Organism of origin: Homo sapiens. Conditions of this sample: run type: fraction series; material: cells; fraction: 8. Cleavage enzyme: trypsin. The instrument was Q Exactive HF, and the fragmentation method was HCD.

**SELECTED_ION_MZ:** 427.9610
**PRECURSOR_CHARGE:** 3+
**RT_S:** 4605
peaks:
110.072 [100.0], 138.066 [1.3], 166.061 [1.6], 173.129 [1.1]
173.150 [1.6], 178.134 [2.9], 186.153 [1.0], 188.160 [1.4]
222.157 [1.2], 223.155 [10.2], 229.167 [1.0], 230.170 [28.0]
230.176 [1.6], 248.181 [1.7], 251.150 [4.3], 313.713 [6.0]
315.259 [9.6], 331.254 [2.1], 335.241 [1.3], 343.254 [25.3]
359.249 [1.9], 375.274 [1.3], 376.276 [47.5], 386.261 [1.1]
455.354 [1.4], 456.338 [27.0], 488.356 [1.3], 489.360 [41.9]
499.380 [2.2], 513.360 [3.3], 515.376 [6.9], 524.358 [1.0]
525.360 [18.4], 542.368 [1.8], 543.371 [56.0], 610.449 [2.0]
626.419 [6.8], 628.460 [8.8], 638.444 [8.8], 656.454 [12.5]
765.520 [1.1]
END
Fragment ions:
| m/z | ion |
|---|---|
| 376.276 | y1 +K(tmt) |
| 489.360 | y2 +I |
| 626.419 | y3 +H |
| 313.713 | y3^2 |
| 343.254 | b1 +(tmt)-L |
| 456.338 | b2 +I |
| 543.371 | b3 +S |
| 656.454 | b4 +I |
| 359.249 | y1-17 |
| 525.360 | b3-18 |
| 638.444 | b4-18 |
| 315.259 | a1 |
| 515.376 | a3 |
| 628.460 | a4 |
| 223.155 | int(IH-28) |
| 251.150 | int(IH) |
| 110.072 | imm(H) |
| 230.170 | whole tag |
Putative IDs:
* (tmt)-LISIHIK(tmt) | 70%
* (tmt)-LISLHIK(tmt) | 25%
I/L variants: identical fragment masses.
Observed mass: 1280.861 Da